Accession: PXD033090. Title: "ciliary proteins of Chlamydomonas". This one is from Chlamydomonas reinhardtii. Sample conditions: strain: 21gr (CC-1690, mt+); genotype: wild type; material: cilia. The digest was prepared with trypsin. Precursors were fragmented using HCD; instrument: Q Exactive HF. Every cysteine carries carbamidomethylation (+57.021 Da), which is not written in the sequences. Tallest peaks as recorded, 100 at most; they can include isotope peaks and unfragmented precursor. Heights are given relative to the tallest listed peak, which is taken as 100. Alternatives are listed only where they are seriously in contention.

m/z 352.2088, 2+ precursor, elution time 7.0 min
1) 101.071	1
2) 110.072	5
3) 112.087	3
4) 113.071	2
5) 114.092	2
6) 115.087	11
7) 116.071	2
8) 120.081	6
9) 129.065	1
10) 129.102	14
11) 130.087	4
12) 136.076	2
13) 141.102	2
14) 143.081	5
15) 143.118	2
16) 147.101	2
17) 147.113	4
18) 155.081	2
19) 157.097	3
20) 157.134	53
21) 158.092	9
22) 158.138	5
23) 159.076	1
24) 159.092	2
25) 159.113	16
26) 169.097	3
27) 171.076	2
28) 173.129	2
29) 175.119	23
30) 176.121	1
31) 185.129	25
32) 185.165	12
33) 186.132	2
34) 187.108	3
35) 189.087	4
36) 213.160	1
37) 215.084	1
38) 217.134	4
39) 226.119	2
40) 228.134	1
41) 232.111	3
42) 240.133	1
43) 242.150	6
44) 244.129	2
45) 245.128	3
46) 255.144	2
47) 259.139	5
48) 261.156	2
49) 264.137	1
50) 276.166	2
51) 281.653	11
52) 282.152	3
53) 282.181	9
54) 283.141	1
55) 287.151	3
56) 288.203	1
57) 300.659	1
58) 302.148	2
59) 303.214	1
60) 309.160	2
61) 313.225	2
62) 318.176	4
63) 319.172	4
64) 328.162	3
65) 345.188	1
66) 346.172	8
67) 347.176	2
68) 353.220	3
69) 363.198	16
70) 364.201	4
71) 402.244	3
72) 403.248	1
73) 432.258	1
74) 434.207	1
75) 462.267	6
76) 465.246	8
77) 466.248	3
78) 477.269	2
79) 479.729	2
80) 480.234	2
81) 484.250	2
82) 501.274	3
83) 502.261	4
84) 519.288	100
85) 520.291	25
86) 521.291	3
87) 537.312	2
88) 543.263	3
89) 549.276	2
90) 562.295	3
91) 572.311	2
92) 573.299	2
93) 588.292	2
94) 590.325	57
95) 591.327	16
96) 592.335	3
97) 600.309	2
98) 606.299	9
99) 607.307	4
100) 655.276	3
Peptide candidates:
1. LAGVSTR | 0.99
Formula: C29H54N10O10; Monoisotopic mass: 702.4024 Da; Precursor error: +0.9 ppm; Cleavages seen: 6 of 6; Taxon: Chlamydomonas reinhardtii; Stretches of unproven order: none
Fragment matches: 175.119 is y_1; 276.166 is y_2; 363.198 is y_3; 462.267 is y_4; 519.288 is y_5; 590.325 is y_6; 185.129 is b_2; 242.150 is b_3; 158.092 is y_1-NH3; 259.139 is y_2-NH3; 345.188 is y_3-H2O; 346.172 is y_3-NH3; 501.274 is y_5-H2O; 502.261 is y_5-NH3; 572.311 is y_6-H2O; 573.299 is y_6-NH3; 287.151 is y_6-NH3++; 157.134 is a_2; 101.071 is internal-AG-CO; 129.065 is internal-AG; 129.102 is internal-GV-CO; 157.097 is internal-GV; 159.113 is internal-VS-CO; 169.097 is internal-VS-H2O; 171.076 is internal-ST-H2O; 187.108 is internal-VS; 189.087 is internal-ST; 226.119 is internal-GVS-H2O; 228.134 is internal-AGV; 244.129 is internal-GVS; 112.087 is imm. R-NH3; 158.138 is a_2 13C; 176.121 is y_1 13C; 186.132 is b_2 13C; 347.176 is y_3-NH3 13C; 364.201 is y_3 13C; 520.291 is y_5 13C; 521.291 is y_5 13C2; 591.327 is y_6 13C; 592.335 is y_6 13C2
Probable second peptide in the scan: AAPFGNK [z=2] - 143.081 is b_2; 147.113 is y_1; 240.133 is b_3; 261.156 is y_2; 318.176 is y_3; 465.246 is y_4; 562.295 is y_5